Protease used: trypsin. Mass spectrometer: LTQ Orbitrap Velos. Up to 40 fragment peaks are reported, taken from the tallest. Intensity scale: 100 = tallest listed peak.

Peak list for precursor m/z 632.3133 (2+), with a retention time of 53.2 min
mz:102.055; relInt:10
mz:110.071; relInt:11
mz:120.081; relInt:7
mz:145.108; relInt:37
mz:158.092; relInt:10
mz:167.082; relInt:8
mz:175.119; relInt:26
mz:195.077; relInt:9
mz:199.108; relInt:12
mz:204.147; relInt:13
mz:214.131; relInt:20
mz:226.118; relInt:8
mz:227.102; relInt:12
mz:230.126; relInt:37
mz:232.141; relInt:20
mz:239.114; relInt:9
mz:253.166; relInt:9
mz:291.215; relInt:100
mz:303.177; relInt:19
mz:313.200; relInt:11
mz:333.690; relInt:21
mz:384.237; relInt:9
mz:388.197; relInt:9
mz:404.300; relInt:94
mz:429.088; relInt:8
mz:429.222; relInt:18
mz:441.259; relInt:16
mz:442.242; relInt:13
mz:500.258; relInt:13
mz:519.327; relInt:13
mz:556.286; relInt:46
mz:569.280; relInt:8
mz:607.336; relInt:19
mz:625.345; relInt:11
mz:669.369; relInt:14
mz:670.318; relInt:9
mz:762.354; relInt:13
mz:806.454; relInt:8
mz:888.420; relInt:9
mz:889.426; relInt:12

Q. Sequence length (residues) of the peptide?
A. Number of residues: 8.

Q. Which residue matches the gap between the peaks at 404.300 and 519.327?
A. The gap comes to 115.027. The residue that fits is aspartate (D), residue mass 115.027.

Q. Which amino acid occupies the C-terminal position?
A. Lysine (K)

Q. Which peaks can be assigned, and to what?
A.
F immonium: 120.081
intact tag: 145.108
a1: 204.147
b1: 232.141
y1: 291.215
y2: 404.300
b3-H3PO4: 429.222
b4-H3PO4: 500.258
y3: 519.327
b6-H3PO4: 762.354
y6-H3PO4: 806.454

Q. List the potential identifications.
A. (itraq4)-SQS(ph)AFDLK(itraq4) (strong)

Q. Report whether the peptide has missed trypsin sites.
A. None present.

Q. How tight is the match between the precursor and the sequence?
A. Expected m/z 632.3149; deviation -2.5 ppm.

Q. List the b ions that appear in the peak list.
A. b1.

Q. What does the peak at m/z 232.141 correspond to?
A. The ion observed at m/z 232.141 is b1. It represents the first residue (S), charge 1+.